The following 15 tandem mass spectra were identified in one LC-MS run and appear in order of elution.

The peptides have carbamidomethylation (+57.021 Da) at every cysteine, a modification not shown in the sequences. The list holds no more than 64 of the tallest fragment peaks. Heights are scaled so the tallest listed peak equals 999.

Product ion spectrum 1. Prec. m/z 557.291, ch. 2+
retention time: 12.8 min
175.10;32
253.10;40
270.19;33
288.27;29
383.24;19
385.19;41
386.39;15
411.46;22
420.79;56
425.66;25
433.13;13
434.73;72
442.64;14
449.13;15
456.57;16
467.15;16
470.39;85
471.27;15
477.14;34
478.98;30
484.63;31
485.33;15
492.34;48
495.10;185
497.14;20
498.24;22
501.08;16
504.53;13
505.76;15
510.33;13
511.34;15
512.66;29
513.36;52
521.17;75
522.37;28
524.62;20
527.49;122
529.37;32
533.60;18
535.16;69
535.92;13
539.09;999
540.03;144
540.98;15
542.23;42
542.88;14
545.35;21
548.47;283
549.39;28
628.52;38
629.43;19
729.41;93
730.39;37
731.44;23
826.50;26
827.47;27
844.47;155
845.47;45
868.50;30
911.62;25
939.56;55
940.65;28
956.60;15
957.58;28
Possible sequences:
- IRDTASSHAR, probability 99%
Bonds covered: 5 of 9
Fragment assignments: 548.47 = precursor-H2O^2 | 844.47 = y8 | 729.41 = y7 | 470.39 = y4 | 939.56 = b9 | 845.47 = y8 13C | 385.19 = b3 | 253.10 = b2-NH3 | 730.39 = y7 13C | 175.10 = y1 | 529.37 = a5 | 868.50 = b8 | 940.65 = b9 13C | 827.47 = y8-NH3 | 826.50 = y8-H2O | 471.27 = y4 13C

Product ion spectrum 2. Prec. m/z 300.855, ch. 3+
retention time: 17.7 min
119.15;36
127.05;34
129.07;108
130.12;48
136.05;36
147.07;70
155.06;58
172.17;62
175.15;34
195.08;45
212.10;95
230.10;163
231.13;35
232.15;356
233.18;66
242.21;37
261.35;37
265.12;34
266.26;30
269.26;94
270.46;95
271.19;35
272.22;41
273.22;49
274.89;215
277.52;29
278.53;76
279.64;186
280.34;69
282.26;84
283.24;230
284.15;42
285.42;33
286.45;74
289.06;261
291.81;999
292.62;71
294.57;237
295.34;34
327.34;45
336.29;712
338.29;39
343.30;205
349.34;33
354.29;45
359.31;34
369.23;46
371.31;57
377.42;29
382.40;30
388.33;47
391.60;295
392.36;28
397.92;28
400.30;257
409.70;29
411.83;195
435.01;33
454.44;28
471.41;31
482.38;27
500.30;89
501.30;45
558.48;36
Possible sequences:
- TQISKPVK, probability 99%
Bonds covered: 4 of 7
Fragment assignments: 336.29 = y6^2 | 400.30 = y7^2 | 343.30 = y3 or b3 | 279.64 = b5^2 or y5^2 | 230.10 = b2 | 129.07 = y1-H2O | 212.10 = b2-H2O | 147.07 = y1 | 471.41 = y4

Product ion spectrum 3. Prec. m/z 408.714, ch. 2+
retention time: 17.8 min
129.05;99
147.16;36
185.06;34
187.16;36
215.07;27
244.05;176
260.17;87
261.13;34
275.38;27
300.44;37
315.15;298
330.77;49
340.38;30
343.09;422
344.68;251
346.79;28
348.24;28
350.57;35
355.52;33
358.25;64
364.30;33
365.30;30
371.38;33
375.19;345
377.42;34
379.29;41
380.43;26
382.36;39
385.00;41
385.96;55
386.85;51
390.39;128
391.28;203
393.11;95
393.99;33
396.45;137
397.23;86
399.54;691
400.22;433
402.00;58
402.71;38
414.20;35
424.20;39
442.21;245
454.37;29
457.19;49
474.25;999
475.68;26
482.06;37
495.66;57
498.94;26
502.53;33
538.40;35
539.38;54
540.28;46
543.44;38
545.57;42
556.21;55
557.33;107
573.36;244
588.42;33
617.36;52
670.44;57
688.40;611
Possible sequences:
- GADVVNNK, probability 99%
Bonds covered: 6 of 7
Fragment assignments: 474.25 = y4 | 399.54 = precursor-H2O^2 | 688.40 = y6 | 343.09 = b4 | 375.19 = y3 | 315.15 = a4 | 344.68 = y6^2 | 442.21 = b5 | 573.36 = y5 | 244.05 = b3 | 129.05 = b2 | 457.19 = y4-NH3 | 424.20 = b5-H2O | 147.16 = y1 | 261.13 = y2

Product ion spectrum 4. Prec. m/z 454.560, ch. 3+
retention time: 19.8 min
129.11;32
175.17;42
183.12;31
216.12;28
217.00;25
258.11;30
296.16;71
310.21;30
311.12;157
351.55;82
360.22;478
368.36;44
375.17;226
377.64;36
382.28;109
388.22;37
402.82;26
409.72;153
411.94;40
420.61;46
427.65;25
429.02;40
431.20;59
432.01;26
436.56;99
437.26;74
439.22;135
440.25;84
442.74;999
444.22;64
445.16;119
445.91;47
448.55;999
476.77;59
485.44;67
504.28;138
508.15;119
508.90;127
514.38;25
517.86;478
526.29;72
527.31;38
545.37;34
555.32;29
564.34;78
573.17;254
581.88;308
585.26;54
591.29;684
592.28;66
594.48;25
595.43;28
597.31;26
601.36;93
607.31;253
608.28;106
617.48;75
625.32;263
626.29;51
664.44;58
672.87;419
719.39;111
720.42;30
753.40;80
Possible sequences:
- QAQESVKSEAER, probability 99%
Bonds covered: 9 of 11
Fragment assignments: 448.55 = precursor-H2O^3 | 591.29 = y5 | 517.86 = y9^2 | 360.22 = y6^2 | 581.88 = y10^2 | 625.32 = b6-H2O | 375.17 = y3 | 311.12 = b3-NH3 | 409.72 = y7^2 | 504.28 = y4 | 439.22 = b4-H2O | 508.90 = y9-H2O^2 | 719.39 = y6 | 753.40 = b7-H2O | 617.48 = y11^2 | 526.29 = b5-H2O | 592.28 = y5 13C | 626.29 = b6-H2O 13C | 175.17 = y1 | 183.12 = b2-NH3 | 720.42 = y6 13C | 310.21 = b3-H2O | 594.48 = b11^2

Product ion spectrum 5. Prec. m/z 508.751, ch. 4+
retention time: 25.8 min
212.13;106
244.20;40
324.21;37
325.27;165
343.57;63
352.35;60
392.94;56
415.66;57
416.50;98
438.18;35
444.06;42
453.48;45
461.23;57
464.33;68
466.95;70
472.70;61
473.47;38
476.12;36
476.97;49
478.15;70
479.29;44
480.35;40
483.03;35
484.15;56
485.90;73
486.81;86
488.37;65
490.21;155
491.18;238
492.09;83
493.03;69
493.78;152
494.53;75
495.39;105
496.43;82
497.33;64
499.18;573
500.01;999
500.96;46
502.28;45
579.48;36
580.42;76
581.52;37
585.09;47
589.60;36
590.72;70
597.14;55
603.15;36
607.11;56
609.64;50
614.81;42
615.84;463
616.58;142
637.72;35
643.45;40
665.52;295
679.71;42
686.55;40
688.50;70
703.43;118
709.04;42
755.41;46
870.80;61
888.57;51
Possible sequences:
- KEAQAETDKSAAVSNEEPK, probability 99%
Bonds covered: 5 of 18
Fragment assignments: 615.84 = b12^2 | 665.52 = b13^2 | 703.43 = y6 | 688.50 = y13^2 | 502.28 = y4 | 244.20 = y2

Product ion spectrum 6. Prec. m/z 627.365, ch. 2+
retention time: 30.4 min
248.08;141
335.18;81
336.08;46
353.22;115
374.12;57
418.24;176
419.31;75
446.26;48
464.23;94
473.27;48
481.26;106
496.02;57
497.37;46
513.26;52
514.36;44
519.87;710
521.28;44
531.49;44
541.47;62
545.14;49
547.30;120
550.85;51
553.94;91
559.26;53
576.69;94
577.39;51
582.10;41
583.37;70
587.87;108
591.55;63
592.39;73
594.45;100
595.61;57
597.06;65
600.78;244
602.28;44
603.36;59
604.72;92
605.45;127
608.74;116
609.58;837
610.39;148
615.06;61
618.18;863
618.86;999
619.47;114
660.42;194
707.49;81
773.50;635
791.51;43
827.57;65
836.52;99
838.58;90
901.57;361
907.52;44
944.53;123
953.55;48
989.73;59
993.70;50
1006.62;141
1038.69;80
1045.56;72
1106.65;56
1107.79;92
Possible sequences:
- TNHKLIEAVTK, probability 99%
Bonds covered: 9 of 10
Fragment assignments: 618.18 = precursor-H2O^2 | 519.87 = y9^2 | 773.50 = y7 | 901.57 = y8 | 660.42 = y6 | 418.24 = y4 | 248.08 = y2 | 1006.62 = b9 | 547.30 = y5 | 353.22 = b3 | 481.26 = b4 | 594.45 = b5 | 836.52 = b7 | 464.23 = b4-NH3 | 1107.79 = b10 | 335.18 = b3-H2O | 707.49 = b6 | 1038.69 = y9 | 907.52 = b8

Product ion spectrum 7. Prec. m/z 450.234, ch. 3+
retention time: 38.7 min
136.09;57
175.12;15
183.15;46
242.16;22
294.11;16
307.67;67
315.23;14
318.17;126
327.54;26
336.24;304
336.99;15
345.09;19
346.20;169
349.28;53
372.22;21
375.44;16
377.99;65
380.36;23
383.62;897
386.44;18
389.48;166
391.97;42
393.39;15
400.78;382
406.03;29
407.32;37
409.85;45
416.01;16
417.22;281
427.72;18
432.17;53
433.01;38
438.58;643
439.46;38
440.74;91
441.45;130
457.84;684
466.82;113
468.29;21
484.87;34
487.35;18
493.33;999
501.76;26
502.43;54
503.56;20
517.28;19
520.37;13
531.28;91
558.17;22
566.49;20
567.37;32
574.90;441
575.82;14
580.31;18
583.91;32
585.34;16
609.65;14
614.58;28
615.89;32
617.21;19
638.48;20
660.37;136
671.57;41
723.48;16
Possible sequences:
- EAYANEGPTLKR, probability 99%
Bonds covered: 6 of 11
Fragment assignments: 493.33 = y9^2 | 383.62 = y10^3 | 457.84 = y8^2 | 574.90 = y10^2 | 400.78 = y7^2 | 336.24 = y6^2 or a3 | 346.20 = b3-H2O | 660.37 = b6-H2O | 531.28 = b5-H2O | 136.09 = imm Y | 671.57 = y6 | 614.58 = y5

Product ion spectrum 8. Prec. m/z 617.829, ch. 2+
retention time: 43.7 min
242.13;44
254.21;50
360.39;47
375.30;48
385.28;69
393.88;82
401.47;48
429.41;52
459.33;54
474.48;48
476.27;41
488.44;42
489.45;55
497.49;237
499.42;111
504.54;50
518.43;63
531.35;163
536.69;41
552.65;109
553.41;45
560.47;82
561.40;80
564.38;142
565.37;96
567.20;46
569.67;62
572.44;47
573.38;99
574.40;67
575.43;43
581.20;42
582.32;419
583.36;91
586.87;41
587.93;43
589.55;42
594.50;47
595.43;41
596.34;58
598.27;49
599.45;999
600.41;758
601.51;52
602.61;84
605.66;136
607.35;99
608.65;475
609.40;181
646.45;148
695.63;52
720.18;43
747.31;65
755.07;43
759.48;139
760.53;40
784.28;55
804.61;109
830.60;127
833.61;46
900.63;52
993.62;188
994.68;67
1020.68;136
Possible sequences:
- LTDTGSSVVVEK, probability 99%
Bonds covered: 6 of 11
Fragment assignments: 608.65 = precursor-H2O^2 | 1020.68 = y10 | 552.65 = y11-H2O^2 | 804.61 = y8 | 573.38 = y5 | 393.88 = y8-H2O^2 | 375.30 = y3 | 474.48 = y4 | 488.44 = b5

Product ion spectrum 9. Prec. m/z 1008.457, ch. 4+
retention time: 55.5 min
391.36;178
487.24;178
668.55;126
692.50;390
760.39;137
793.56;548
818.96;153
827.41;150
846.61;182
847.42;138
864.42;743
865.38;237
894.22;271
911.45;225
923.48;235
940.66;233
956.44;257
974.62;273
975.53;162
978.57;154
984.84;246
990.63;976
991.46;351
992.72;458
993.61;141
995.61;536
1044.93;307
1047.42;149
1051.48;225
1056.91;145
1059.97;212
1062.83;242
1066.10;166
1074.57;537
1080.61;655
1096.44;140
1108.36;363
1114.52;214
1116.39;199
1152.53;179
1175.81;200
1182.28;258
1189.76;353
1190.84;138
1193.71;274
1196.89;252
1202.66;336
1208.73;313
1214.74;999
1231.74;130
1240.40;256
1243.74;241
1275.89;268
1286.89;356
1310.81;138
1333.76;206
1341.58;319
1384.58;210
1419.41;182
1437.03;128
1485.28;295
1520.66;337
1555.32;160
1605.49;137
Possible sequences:
- KSGSTGFGTSVNTSSNATSKDESFTSNSSNAQATDSVSER, probability 90%
Bonds covered: 10 of 39
Fragment assignments: 864.42 = y8 | 1080.61 = b33^3 | 793.56 = y7 | 992.72 = y9 | 692.50 = y6 | 1189.76 = b24^2 | 1520.66 = b31^2 | 974.62 = y9-H2O | 1240.40 = b25^2 | 865.38 = y8 13C | 923.48 = b28^3 | 1384.58 = b28^2 | 1333.76 = y13-H2O | 1116.39 = b23^2 | 846.61 = y8-H2O | 1152.53 = b35^3 | 391.36 = y3 | 975.53 = y9-H2O 13C | 827.41 = b25^3 or y16^2 | 1056.91 = b32^3 | 993.61 = y9 13C

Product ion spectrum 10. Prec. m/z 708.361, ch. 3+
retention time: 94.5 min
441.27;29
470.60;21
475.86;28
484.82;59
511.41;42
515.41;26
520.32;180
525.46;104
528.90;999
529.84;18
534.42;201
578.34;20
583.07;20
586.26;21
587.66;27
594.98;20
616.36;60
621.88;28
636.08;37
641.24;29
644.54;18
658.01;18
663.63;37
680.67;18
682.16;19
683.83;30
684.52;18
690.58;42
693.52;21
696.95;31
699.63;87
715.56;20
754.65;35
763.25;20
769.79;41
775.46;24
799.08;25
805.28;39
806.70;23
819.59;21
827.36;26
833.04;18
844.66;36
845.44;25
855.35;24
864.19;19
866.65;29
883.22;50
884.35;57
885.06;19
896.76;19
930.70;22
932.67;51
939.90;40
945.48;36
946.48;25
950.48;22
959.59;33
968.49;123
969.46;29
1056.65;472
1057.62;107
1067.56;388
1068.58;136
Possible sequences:
- SYM(+15.99)DRGELVPDEVTVGIVK, probability 99%
Bonds covered: 8 of 18
Fragment assignments: 528.90 = y10^2 | 1056.65 = y10 | 1067.56 = b9 | 534.42 = b9^2 | 1068.58 = b9 13C | 968.49 = b8 | 1057.62 = y10 13C | 525.46 = b9-H2O^2 | 699.63 = y13^2 | 844.66 = y8 | 959.59 = y9 | 969.46 = b8 13C | 515.41 = y5 | 855.35 = b7 | 950.48 = b8-H2O | 715.56 = y7

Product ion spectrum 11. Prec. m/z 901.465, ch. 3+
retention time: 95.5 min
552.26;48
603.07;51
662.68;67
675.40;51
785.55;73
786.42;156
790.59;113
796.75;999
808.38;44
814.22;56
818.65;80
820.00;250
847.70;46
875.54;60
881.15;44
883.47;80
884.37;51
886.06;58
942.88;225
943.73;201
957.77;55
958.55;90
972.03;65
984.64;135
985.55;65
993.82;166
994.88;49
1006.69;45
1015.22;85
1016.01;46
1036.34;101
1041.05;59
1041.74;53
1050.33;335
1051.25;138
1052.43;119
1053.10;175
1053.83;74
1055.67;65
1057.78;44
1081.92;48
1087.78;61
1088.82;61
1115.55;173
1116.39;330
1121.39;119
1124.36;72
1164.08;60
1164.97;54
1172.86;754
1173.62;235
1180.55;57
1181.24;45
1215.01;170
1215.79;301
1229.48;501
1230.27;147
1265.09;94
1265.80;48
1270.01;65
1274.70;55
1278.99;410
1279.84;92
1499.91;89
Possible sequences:
- ISDERIEVIQGGSDRNDTIMNIVK, probability 99%
Bonds covered: 11 of 23
Fragment assignments: 796.75 = y21^3 | 1172.86 = b21^2 | 1229.48 = b22^2 | 1278.99 = b23^2 | 1050.33 = b19^2 | 942.88 = b17^2 | 1115.55 = b20^2 | 993.82 = b18^2 | 984.64 = b18-H2O^2 | 1499.91 = b14 | 818.65 = y7 | 1055.67 = b9 | 881.15 = y16^2

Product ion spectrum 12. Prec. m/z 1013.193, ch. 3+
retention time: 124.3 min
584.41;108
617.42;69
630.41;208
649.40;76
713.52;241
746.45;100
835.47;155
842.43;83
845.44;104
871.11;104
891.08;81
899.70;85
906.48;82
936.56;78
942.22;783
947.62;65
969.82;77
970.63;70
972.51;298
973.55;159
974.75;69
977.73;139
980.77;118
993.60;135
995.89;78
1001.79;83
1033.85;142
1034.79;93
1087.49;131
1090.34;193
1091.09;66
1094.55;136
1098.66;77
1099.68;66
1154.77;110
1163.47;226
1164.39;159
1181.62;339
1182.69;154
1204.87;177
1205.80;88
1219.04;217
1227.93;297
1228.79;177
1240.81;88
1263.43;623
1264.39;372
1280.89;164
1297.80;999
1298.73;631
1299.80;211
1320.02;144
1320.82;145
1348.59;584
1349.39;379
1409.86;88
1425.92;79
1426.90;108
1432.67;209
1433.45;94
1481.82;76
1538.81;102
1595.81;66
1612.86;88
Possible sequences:
- VDKGLAEEQNGVQLMKPIDNLDNLLDR, probability 99%
Bonds covered: 17 of 26
Fragment assignments: 1297.80 = y11 | 942.22 = y25^3 | 1298.73 = y11 13C | 1263.43 = y22^2 | 1348.59 = y24^2 | 972.51 = y8 | 1227.93 = y21^2 | 713.52 = b7 | 1163.47 = y20^2 | 1432.67 = b26^2 | 630.41 = y5 | 1204.87 = b22^2 | 973.55 = y8 13C | 835.47 = y14^2 | 1320.02 = y23^2 | 1033.85 = b19^2 | 977.73 = y17^2 | 1087.49 = y9 | 584.41 = b6 | 871.11 = b16^2 | 1612.86 = b15 | 1240.81 = b12 | 899.70 = y15^2 | 842.43 = b8 | 1425.92 = y12 | 1098.66 = y19^2 | 1481.82 = b14 | 649.40 = y11^2 | 1595.81 = b15-NH3

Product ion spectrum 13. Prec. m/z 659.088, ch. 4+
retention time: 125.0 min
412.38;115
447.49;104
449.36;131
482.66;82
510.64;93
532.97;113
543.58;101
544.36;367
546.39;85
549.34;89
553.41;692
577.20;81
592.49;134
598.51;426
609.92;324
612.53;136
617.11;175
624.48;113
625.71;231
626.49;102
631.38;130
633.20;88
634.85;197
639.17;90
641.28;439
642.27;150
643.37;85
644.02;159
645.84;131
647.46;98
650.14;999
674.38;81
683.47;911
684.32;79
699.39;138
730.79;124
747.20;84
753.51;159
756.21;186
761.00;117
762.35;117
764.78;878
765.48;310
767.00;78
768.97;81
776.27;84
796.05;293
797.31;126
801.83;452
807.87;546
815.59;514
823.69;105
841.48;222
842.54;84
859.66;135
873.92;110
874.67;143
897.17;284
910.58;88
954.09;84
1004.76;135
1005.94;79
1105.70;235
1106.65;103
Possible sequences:
- VLIKNDGTYTYFLPDIAYHFDK, probability 90%
Bonds covered: 7 of 21
Fragment assignments: 683.47 = b6 or y11^2 | 764.78 = y12^2 or b13^2 | 553.41 = b10^2 or y9^2 | 807.87 = y20^3 | 815.59 = y13^2 | 598.51 = y14^3 | 544.36 = y13^3 | 609.92 = y10^2 | 897.17 = y14^2 | 1105.70 = y9 or b10 | 841.48 = b8 | 634.85 = b11^2 | 1004.76 = b9 | 447.49 = y7^2 | 546.39 = y4 | 842.54 = b8 13C | 1005.94 = b9 13C

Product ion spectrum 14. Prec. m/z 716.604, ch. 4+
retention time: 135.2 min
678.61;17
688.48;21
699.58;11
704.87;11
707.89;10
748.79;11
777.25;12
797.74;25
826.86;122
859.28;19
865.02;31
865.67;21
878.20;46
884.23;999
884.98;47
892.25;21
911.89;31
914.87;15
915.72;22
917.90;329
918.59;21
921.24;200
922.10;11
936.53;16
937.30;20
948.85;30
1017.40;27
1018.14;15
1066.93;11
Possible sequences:
- LTGDSEEVHIDDLMTVITNKYDNLK, probability 90%
Bonds covered: 4 of 24
Fragment assignments: 884.23 = y23^3 | 917.90 = y24^3 | 826.86 = y21^3 | 892.25 = y15^2

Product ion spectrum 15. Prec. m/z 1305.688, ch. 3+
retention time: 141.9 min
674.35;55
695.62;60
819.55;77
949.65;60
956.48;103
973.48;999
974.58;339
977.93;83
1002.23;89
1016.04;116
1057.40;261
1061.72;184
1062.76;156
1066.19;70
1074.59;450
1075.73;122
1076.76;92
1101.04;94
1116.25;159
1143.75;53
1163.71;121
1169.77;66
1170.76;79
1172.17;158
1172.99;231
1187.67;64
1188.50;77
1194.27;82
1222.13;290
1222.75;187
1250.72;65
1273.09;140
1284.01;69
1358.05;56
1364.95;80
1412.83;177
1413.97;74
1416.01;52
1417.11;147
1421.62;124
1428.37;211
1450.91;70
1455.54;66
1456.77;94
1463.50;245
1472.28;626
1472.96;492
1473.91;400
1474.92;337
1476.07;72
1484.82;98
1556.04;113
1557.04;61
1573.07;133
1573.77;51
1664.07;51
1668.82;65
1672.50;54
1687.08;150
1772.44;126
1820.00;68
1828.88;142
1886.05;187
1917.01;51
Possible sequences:
- VLSHILGVELPNPSMIDESVVIVGNDLTPSDTAQLNK, probability 90%
Bonds covered: 9 of 36
Fragment assignments: 973.48 = y9 or b18^2 | 1472.28 = b28^2 | 1074.59 = y10 | 1222.13 = b23^2 | 1057.40 = b20-H2O^2 | 1061.72 = b10 | 1172.17 = b22^2 | 1062.76 = b10 13C | 1417.11 = y13 | 1273.09 = b12 or y36^3 | 1573.07 = y15 | 1421.62 = b27^2 | 1075.73 = y10 13C | 1456.77 = y14-NH3 or b14 | 1364.95 = b26^2 | 1170.76 = y11-NH3 | 819.55 = b8 | 1066.19 = b20^2 | 1169.77 = y11-H2O | 1187.67 = y11

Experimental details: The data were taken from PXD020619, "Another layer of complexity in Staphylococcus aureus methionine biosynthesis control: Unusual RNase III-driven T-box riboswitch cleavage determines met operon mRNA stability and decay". Organism: Staphylococcus aureus subsp. aureus str. Newman. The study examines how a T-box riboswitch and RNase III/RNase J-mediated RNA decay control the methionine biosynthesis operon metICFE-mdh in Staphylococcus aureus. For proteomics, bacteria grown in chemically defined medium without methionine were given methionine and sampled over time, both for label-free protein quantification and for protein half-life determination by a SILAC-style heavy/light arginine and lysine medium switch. The proteins were cleaved with trypsin. Tandem mass spectra were obtained by CID. Fragment masses are of low resolution, good to about 0.5 m/z.